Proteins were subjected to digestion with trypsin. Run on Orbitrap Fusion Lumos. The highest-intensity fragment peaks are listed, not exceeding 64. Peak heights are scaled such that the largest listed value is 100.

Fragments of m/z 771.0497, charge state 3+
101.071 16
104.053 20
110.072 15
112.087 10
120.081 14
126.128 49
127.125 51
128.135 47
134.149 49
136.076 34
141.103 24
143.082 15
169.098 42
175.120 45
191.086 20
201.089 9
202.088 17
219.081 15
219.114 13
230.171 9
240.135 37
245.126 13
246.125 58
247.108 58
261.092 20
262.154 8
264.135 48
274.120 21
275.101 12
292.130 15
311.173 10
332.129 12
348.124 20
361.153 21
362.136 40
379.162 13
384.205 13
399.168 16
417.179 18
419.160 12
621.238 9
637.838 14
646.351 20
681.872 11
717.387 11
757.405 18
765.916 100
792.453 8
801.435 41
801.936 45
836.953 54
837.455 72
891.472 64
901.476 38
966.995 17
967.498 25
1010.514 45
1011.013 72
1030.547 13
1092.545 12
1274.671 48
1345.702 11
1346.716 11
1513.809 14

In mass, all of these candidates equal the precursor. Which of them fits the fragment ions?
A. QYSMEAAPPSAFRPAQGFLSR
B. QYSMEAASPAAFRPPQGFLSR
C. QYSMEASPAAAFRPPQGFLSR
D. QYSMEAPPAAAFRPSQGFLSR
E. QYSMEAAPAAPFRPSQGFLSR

Candidate E, QYSMEAAPAAPFRPSQGFLSR. Matched b and y ions per candidate: 11 for A, 11 for B, 10 for C, 10 for D and 14 for E.

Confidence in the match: 99%
Fragment ions:
* 175.12 = y1
* 262.15 = y2
* 891.47 = y8
* 646.35 = y11(2+)
* 681.87 = y12(2+)
* 717.39 = y13(2+)
* 765.92 = y14(2+)
* 801.44 = y15(2+)
* 836.95 = y16(2+)
* 901.48 = y17(2+)
* 967.00 = y18(2+)
* 1010.51 = y19(2+)
* 292.13 = b2
* 379.16 = b3
* 245.13 = y2-NH3
* 1030.55 = y9-NH3
* 1274.67 = y11-NH3
* 637.84 = y11-NH3(2+)
* 1345.70 = y12-NH3
* 1513.81 = y14-NH3
* 757.41 = y14-NH3(2+)
* 274.12 = b2-H2O
* 275.10 = b2-NH3
* 361.15 = b3-H2O
* 362.14 = b3-NH3
* 621.24 = b5-H2O
* 101.07 = a1
* 264.14 = a2
* 141.10 = int(AP-CO)
* 143.08 = int(AA)
* 169.10 = int(AP)
* 191.09 = int(SM-CO)
* 201.09 = int(EA)
* 219.08 = int(SM)
* 240.14 = int(AAP)
* 261.09 = int(ME)
* 311.17 = int(AAPA)
* 332.13 = int(MEA)
* 348.12 = int(SME)
* 419.16 = int(SMEA)
* 104.05 = imm. M
* 112.09 = imm. R-NH3
* 120.08 = imm. F
* 136.08 = imm. Y
* 801.94 = y15(2+)+i
* 837.46 = y16(2+)+i
* 967.50 = y18(2+)+i
* 1011.01 = y19(2+)+i
* 1346.72 = y12-NH3+i